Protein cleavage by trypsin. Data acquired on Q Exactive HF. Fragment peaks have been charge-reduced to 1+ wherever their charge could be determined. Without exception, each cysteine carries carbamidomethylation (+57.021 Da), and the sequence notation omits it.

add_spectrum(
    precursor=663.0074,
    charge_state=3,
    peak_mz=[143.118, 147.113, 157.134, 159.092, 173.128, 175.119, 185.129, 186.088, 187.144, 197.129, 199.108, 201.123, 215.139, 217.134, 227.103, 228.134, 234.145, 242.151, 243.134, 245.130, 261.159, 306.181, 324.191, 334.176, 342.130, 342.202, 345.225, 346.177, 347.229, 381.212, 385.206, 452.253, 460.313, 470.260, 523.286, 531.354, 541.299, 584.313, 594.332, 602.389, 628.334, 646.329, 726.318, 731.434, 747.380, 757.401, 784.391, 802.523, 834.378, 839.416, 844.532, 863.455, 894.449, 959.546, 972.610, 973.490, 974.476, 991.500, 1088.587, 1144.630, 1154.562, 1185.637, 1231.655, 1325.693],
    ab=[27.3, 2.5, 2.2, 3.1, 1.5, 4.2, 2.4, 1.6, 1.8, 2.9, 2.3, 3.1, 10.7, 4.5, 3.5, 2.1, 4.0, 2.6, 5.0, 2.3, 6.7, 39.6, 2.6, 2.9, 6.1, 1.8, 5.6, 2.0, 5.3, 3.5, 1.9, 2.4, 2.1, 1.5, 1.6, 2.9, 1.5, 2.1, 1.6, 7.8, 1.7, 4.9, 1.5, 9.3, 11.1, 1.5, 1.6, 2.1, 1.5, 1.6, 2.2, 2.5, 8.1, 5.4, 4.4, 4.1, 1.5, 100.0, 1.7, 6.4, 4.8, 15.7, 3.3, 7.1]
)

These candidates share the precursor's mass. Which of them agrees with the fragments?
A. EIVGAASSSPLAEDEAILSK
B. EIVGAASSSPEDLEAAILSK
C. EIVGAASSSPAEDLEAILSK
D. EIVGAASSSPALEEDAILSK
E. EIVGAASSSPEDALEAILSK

B
b and y ions matched: 12 for A, 15 for B, 12 for C, 12 for D and 13 for E.

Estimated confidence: 0.90
Matched peaks: y1 = 147.113 | a2 = 215.139 | internal VGA = 228.134 | y2 = 234.145 | b2 = 243.134 | b3-H2O = 324.191 | internal PED = 342.130 | b3 = 342.202 | y3 = 347.229 | b4-H2O = 381.212 | internal LEAA = 385.206 | b5-H2O = 452.253 | y4 = 460.313 | b5 = 470.260 | b6-H2O = 523.286 | y5 = 531.354 | b6 = 541.299 | y11-H2O++ = 584.313 | y6 = 602.389 | b7 = 628.334 | y7 = 731.434 | b9-H2O = 784.391 | y9 = 959.546 | y10 = 1088.587 | y11 = 1185.637